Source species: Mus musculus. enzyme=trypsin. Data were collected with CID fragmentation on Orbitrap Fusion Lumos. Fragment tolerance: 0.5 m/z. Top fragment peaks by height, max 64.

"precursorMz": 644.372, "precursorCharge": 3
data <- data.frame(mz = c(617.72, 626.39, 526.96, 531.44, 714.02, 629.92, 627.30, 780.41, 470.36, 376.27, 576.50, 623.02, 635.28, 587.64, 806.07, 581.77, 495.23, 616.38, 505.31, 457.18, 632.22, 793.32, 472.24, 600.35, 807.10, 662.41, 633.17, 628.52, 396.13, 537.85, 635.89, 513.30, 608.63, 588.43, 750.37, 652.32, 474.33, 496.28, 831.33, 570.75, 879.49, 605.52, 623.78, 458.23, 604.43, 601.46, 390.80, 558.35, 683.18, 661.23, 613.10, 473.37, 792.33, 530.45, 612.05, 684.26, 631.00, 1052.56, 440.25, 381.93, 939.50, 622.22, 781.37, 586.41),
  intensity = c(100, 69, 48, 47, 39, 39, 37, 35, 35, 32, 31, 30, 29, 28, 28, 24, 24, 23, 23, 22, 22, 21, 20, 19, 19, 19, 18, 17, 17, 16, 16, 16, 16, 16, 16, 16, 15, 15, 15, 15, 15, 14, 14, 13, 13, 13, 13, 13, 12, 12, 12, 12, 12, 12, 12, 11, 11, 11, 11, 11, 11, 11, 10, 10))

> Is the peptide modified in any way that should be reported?
Yes. On the peptide: a TMT 6/10/11-plex tag on the N-terminus, oxidation on M11 and a TMT 6/10/11-plex tag on K13.

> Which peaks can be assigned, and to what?
y1+: 376.27
y2+: 505.31
y3+: 652.32
y4+: 780.41
y5+: 879.49
y8++: 581.77
b3+: 558.35
b7+: 939.50
b7++: 470.36
b8+: 1052.56
b8++: 526.96
b9++: 576.50
b11++: 714.02
y4+ 13C: 781.37

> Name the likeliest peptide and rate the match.
[TMT6plex]-NTLPNLGLVQM[Oxidation]EK[TMT6plex]
Reliability: almost certain

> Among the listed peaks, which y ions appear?
y1, y2, y3, y4, y5 and y8.

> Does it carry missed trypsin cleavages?
None present.

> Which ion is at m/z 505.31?
Ion: y2+. m/z: 505.31. Corresponds to the last 2 residues (EK), charge 1+.